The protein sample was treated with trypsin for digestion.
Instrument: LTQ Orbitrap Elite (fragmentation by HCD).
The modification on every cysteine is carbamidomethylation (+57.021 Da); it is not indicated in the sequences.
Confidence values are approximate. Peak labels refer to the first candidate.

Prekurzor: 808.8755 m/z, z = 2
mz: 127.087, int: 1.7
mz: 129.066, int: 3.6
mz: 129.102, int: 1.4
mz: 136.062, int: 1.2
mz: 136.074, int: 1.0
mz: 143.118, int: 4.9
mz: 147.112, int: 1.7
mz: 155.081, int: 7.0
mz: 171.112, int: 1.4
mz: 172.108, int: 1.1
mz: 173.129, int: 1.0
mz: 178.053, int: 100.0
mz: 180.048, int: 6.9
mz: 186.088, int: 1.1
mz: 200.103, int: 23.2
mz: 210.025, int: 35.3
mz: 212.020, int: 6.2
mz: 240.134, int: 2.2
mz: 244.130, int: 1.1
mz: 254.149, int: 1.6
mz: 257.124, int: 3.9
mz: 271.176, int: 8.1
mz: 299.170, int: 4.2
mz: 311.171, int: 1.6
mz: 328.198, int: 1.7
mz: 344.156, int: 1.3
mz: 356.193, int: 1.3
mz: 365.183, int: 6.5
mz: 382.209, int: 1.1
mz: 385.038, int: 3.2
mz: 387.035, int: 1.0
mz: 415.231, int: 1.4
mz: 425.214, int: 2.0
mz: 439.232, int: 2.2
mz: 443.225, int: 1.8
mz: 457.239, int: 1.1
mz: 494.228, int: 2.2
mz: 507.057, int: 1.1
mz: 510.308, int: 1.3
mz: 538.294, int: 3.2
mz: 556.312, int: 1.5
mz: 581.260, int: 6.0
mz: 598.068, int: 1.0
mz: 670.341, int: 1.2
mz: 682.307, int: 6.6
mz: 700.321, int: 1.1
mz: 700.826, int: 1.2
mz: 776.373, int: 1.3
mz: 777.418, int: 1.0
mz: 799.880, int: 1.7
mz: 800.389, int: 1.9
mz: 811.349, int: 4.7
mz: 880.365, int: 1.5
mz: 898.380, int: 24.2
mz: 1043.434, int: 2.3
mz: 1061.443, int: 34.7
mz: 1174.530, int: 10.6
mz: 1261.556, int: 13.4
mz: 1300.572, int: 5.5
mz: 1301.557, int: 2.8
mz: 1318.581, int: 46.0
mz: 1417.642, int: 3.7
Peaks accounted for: 129.066 is b2, 129.102 is y1-H2O, 136.074 is Y immonium, 143.118 is int(AV-CO), 147.112 is y1, 171.112 is int(AV), 172.108 is a3, 200.103 is b3, 244.130 is int(VGS), 271.176 is a4, 299.170 is b4, 328.198 is a5, 356.193 is b5, 365.183 is y3, 415.231 is a6, 425.214 is b6-H2O, 443.225 is b6, 494.228 is y4, 538.294 is b7-H2O, 556.312 is b7, 581.260 is y5, 682.307 is y6, 700.321 is y13-H2O++, 700.826 is y13-H2O++ isotope, 799.880 is prec-H2O++, 800.389 is prec-H2O++ isotope, 811.349 is y7, 880.365 is y8-H2O, 898.380 is y8, 1043.434 is y9-H2O, 1061.443 is y9, 1174.530 is y10, 1261.556 is y11, 1300.572 is y12-H2O, 1301.557 is y12-NH3, 1318.581 is y12, 1417.642 is y13
Call: GAAVGSLYSETSESMK
Confidence: 99%
Formula: C67H109N17O27S | Precursor mass error: -2.2 ppm | Backbone bonds with an ion: 13 of 15 | Neutral mass: 1615.736 Da